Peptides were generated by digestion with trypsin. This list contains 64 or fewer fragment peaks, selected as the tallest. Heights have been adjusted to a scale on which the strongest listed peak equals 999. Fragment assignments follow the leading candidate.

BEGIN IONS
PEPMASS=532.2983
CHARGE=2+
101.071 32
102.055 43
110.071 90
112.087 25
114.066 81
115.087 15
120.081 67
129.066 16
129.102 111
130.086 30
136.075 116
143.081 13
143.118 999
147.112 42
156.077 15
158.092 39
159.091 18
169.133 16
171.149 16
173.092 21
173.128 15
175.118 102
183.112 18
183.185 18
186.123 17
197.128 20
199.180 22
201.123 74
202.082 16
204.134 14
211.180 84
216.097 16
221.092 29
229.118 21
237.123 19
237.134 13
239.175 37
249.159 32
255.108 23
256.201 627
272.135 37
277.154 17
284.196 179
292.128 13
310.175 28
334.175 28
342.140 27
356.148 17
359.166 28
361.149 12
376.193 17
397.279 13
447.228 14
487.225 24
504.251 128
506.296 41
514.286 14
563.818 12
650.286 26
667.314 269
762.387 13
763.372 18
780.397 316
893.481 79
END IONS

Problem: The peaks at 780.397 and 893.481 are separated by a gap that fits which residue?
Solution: Difference 113.084, in line with leucine or isoleucine (L/I) (residue mass 113.084).

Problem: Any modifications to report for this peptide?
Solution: Yes, namely carbamidomethylation on the N-terminus.

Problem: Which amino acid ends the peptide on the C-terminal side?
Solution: R (arginine).

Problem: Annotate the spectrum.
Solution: y1 +R (175.12), y3 +SN (376.19), y4 +A (447.23), y5 +G (504.25), y6 +Y (667.31), y7 +I (780.40), y8 +L (893.48), b2 +(+57.02)-LL (284.20), b3 +I (397.28), y1-NH3 (158.09), y2-NH3 (272.14), y3-NH3 (359.17), y5-NH3 (487.23), y6-NH3 (650.29), y7-H2O (762.39), y7-NH3 (763.37), a1 (143.12), a2 (256.20), internal-GA-CO (101.07), internal-GA (129.07), internal-SN (202.08), internal-GAS (216.10), internal-YG (221.09), internal-IY-CO (249.16), internal-IY (277.15), internal-YGA (292.13), internal-IYG (334.18), immonium R-NH3 (112.09), immonium Y (136.08)

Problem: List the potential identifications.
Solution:
- (+57.02)-LLIYGASNR (probable)

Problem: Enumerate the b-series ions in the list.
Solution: b2 and b3.

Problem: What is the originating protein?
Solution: RCG64257 (rCG_64257, A6KMY6), residues 84 to 92; number of other genes with the same peptide: 2.

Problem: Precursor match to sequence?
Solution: The deviation from the calculated m/z of 532.2984 is -0.1 ppm.

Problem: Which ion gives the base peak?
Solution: The ion observed at m/z 143.118 is a1. It represents the first residue (L), charge 1+, minus CO.